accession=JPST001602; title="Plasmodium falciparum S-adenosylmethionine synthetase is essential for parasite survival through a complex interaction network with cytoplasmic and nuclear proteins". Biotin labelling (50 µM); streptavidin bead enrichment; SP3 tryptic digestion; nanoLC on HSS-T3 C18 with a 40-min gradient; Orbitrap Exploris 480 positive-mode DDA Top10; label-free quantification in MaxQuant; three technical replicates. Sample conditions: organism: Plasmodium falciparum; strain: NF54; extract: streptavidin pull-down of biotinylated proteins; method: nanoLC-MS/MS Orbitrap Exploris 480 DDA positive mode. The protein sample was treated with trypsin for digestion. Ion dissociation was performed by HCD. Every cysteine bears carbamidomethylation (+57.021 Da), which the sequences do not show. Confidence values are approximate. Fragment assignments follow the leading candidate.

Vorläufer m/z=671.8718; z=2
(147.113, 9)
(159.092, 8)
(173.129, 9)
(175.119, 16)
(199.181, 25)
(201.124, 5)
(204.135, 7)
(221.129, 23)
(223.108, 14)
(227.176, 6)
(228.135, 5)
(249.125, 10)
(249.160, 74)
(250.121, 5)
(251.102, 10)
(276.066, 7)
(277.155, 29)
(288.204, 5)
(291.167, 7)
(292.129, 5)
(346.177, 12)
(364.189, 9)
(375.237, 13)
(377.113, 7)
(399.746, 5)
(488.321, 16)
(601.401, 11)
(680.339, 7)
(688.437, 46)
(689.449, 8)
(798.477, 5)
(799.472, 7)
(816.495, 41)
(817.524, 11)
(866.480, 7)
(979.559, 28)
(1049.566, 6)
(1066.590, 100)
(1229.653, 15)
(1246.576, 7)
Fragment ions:
m/z 175.119: y1 +R
m/z 288.204: y2 +L
m/z 375.237: y3 +S
m/z 488.321: y4 +L
m/z 601.401: y5 +I
m/z 688.437: y6 +S
m/z 816.495: y7 +Q
m/z 979.559: y8 +Y
m/z 1066.590: y9 +S
m/z 1229.653: y10 +Y
m/z 277.155: b2 +LY
m/z 364.189: b3 +S
m/z 798.477: y7-H2O
m/z 799.472: y7-NH3
m/z 399.746: y7-H2O(2+)
m/z 1049.566: y9-NH3
m/z 346.177: b3-H2O
m/z 249.160: a2
m/z 173.129: internal SI-CO
m/z 199.181: internal IL-CO
m/z 201.124: internal SI
m/z 223.108: internal YS-CO
m/z 227.176: internal IL
m/z 251.102: internal YS
m/z 292.129: internal YQ
Proposed peptides:
1. LYSYQSILSLR | high
Mods: none | Monoisotopic mass: 1341.7293 Da | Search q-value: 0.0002